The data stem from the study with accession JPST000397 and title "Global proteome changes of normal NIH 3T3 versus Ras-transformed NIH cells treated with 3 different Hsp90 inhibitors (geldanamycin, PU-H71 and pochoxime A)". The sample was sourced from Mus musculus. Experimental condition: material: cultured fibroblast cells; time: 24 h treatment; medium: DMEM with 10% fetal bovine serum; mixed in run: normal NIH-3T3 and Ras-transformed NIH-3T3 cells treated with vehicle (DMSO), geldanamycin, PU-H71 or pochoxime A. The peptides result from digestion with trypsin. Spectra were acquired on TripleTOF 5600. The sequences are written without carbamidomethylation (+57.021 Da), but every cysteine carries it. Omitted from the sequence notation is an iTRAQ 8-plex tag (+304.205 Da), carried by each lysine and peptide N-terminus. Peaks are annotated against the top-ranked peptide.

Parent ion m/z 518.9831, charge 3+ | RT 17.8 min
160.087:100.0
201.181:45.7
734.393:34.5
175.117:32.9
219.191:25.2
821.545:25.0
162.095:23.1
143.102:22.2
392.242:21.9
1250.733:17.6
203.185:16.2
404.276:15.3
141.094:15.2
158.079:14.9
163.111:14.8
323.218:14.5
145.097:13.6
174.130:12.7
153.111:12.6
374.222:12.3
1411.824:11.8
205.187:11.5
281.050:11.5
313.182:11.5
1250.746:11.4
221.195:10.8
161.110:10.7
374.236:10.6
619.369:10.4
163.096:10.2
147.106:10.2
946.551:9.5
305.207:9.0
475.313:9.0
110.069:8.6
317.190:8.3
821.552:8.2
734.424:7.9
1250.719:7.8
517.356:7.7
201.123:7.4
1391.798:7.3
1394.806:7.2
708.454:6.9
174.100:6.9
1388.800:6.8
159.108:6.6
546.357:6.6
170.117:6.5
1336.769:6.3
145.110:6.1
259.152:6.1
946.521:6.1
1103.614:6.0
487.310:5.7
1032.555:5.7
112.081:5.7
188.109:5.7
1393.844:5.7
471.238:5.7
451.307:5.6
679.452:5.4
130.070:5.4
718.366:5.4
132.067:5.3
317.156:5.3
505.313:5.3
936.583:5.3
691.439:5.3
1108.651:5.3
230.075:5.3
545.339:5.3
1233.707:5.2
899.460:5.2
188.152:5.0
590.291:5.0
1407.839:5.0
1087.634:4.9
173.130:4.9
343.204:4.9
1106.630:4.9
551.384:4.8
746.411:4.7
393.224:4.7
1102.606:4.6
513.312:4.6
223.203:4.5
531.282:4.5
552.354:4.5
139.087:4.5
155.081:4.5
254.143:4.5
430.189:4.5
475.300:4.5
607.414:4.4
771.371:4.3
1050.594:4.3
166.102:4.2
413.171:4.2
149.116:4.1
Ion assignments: {"y1 +R": 175.117, "y2 +K": 607.414, "y3 +T": 708.454, "y4 +I": 821.552, "y5 +D": 936.583, "y6 +N": 1050.594, "b1 +S": 392.242, "b3 +LN": 619.369, "b4 +D": 734.393, "y3-17": 691.439, "b2-18": 487.310, "parent-17^3": 513.312}
Top candidate: SLNDITKR (confidence 90%)
Modifications: only the fixed ones | Formula: C53[13C]14H119N19[15N]2O20 | Theoretical neutral mass: 1553.9351 Da | Backbone bonds with an ion: 7 of 7 | Taxon: Mus musculus | Neutral mass: 1553.927 Da